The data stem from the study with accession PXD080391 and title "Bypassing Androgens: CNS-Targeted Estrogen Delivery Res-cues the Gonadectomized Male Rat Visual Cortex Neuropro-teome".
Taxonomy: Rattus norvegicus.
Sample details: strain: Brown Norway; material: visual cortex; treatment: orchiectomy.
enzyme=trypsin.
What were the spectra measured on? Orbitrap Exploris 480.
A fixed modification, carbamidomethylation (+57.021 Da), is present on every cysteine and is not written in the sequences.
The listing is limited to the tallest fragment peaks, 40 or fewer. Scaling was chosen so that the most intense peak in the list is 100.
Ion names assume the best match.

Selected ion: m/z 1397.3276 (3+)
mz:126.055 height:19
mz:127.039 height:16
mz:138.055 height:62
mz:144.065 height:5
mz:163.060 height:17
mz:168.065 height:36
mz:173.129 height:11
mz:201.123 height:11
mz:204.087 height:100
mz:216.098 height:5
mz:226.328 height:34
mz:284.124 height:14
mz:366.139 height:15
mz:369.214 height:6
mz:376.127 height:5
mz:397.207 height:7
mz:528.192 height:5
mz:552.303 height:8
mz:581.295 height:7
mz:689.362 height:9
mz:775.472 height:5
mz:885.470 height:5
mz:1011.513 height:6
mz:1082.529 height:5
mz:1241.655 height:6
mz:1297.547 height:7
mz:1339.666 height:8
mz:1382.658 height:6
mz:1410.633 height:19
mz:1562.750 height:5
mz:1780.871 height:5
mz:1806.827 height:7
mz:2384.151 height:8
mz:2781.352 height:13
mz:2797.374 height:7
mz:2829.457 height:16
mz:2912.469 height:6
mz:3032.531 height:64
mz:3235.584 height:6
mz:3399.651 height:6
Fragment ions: y5+ (581.295), y9+ (1082.529), y11+ +KE (1339.666), y21+ (2384.151), b2+ +SQ (216.098), b3+ +C (376.127), b11+ (1297.547), b12+ +I (1410.633), b16+ (1806.827), y2-NH3+ (201.123)
Peptide call: SQCLAEIEHDNIPADLPSIAADFVEDKEVCKNYAEAK (uncertain, 60%)
Measured neutral mass: 4188.961 Da